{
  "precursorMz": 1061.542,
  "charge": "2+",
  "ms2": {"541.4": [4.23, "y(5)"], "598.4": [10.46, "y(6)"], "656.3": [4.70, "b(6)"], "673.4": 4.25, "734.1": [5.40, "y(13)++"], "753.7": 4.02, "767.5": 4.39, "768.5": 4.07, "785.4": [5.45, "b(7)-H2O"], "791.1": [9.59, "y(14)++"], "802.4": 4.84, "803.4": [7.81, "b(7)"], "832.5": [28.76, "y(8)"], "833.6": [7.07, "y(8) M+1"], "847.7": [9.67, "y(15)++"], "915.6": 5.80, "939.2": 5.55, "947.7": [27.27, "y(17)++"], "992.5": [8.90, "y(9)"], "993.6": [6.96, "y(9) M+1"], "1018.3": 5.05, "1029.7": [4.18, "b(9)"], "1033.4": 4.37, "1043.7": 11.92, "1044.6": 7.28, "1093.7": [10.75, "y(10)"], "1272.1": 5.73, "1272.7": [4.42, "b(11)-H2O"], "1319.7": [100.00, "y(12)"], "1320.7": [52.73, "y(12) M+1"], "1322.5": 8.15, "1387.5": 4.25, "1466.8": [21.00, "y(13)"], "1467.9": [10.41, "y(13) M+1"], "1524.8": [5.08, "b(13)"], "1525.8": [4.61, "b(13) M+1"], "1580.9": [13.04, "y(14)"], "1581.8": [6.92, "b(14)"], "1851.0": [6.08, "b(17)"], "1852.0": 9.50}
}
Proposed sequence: LDSLLNFPETC(cam)PHGGVIPR
Probability: 0.99
Modifications: carbamidomethylation on C11; Theoretical neutral mass: 2121.0677 Da; Explained intensity: 81%; Backbone bonds with an ion: 11 of 18; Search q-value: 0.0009; Source protein: Manganese transport regulator (feoA, A0A0H3K6K5); Residues: 114-132; Observed mass: 2121.069 Da; Residues whose order the peaks leave open: L1-D2, S3-L4, P8-E9, P12-H13, G15-I17, P18-R19

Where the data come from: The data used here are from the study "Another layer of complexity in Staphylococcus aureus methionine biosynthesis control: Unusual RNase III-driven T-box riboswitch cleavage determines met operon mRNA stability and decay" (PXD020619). Origin (species): Staphylococcus aureus subsp. aureus str. Newman. Conditions of this sample: strain: Newman; material: cells; medium: chemically defined medium without methionine; treatment: methionine addition after methionine deprivation; dose: 10 mM methionine. The digesting enzyme was trypsin. The fragment scans are low resolution (about ±0.5 m/z).